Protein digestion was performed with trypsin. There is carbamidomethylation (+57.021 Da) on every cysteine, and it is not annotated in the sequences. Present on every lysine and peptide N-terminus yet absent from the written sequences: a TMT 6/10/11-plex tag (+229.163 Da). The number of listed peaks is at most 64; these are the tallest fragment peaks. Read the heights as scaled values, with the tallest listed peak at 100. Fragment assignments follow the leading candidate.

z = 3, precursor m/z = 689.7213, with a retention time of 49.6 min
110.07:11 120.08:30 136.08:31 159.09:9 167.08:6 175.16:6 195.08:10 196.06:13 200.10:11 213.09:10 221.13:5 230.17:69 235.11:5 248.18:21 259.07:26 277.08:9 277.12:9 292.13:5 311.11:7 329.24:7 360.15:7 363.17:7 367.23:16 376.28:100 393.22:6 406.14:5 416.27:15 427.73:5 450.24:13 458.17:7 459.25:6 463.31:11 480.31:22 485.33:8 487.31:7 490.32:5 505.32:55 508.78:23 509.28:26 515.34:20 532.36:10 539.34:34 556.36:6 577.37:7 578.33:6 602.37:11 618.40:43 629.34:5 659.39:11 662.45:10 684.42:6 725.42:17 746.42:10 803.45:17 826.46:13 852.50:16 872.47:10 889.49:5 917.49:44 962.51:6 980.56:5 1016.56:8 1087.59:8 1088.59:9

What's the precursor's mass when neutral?
2066.142 Da, which is the difference m/z − 1.00728 multiplied by 3.

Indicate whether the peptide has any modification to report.
No, nothing to report.

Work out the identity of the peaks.
y1 at 376.28, y2 at 505.32, y3 at 618.40, y5 at 852.50, y6 at 980.56, b1 at 329.24, b2 at 416.27, b3 at 515.34, b4 at 602.37, b5 at 659.39, b6 at 746.42, b7 at 803.45, b8 at 917.49, b9 at 1016.56, b10 at 1087.59, y2-H2O at 487.31, a8 at 889.49, int. AQ at 200.10, int. YA at 235.11, int. QY at 292.13, int. AQY at 363.17, immonium Y at 136.08, whole tag at 230.17, b10 13C at 1088.59

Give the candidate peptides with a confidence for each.
VSVSGSGNVAQYAIEK 99%

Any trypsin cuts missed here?
Missed cleavages: none.

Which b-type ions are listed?
b1, b2, b3, b4, b5, b6, b7, b8, b9 and b10.

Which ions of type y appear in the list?
y1, y2, y3, y5 and y6.